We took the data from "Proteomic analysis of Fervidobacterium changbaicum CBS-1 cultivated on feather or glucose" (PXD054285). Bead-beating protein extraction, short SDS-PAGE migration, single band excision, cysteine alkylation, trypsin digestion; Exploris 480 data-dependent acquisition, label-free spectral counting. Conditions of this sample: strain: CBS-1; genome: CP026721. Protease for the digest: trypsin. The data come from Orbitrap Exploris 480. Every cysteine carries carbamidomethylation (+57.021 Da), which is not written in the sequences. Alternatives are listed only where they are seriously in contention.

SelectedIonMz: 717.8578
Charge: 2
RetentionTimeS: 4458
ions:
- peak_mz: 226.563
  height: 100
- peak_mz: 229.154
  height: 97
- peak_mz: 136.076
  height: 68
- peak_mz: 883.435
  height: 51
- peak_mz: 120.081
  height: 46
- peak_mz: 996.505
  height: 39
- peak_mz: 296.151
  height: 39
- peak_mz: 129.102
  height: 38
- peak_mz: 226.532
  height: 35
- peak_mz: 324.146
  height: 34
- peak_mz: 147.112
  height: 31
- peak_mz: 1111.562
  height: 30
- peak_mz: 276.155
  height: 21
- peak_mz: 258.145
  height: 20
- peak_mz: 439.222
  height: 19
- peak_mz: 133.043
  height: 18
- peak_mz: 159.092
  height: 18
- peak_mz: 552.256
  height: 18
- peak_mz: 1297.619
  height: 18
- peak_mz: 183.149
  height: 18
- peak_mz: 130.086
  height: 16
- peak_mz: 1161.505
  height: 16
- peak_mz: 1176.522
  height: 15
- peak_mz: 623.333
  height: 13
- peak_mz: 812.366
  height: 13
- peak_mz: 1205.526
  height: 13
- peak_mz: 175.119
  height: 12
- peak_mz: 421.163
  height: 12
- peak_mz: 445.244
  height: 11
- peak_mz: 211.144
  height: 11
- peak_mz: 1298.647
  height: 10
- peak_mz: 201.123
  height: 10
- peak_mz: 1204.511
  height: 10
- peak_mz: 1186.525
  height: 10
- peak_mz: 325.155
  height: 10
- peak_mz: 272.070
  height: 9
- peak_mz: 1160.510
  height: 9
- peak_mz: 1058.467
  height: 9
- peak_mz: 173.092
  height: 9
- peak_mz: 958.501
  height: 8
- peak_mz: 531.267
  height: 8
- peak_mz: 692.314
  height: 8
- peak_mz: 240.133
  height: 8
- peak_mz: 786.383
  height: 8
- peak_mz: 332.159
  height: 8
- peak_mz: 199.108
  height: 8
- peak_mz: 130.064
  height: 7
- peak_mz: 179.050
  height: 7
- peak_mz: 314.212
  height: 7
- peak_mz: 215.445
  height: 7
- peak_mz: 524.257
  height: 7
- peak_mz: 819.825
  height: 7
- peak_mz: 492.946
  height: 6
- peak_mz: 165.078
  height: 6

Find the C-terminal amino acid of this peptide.
The residue is lysine (K).

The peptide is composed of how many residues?
The peptide has 11 residues.

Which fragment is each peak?
129.10 = y1-H2O; 130.09 = y1-NH3; 136.08 = immonium Y; 147.11 = y1; 159.09 = immonium W; 258.15 = y2-H2O; 276.16 = y2; 296.15 = a2; 324.15 = b2; 325.16 = b5(2+); 332.16 = int. PYA; 421.16 = b3-H2O; 439.22 = y3; 445.24 = int. LPYA; 524.26 = a4; 552.26 = b4; 623.33 = y5; 812.37 = b6; 996.51 = b8; 1111.56 = y9

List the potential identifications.
HWDLPYALYEK, 99%

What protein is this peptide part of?
Beta-glucosidase (CBS1_08175, A0ABX5QTI7), residues 121 to 131.